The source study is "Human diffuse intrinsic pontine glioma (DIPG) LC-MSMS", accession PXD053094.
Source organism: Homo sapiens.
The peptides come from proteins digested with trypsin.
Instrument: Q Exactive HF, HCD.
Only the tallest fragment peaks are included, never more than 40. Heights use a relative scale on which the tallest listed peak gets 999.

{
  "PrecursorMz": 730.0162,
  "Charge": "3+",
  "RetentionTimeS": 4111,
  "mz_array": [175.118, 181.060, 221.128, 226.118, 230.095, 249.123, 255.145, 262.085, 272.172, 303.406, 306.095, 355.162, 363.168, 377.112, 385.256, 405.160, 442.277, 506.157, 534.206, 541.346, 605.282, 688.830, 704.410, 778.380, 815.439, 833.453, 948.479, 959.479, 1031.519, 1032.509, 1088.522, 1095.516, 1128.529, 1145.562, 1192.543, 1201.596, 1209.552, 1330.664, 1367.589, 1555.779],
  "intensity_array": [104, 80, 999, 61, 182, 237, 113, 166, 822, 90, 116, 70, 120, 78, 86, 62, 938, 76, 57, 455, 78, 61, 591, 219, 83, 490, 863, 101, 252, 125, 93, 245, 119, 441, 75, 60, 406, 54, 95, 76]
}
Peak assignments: {"b(2)": 306.095, "b(3)": 405.160, "b(4)": 534.206, "y(14)++": 778.380, "y(9)": 959.479, "y(10)": 1088.522, "y(11)": 1201.596, "y(12)": 1330.664, "y(14)": 1555.779}
Peptide call: C(pam)MVEVPQELETSTGHSLEK
Reliability: 0.90
Modifications: propionamide on C1
Molecular formula: C91H150N24O34S2
Precursor error: +3.7 ppm
Intensity explained: 9%
Bonds covered: 8 of 18
From protein: Leucine-rich repeat flightless-interacting protein 1 (LRRFIP1, Q32MZ4)
Protein positions: 456-474
Taxon: Homo sapiens
Order not shown by the fragments: C1-M2, P6-Q7, T11-K19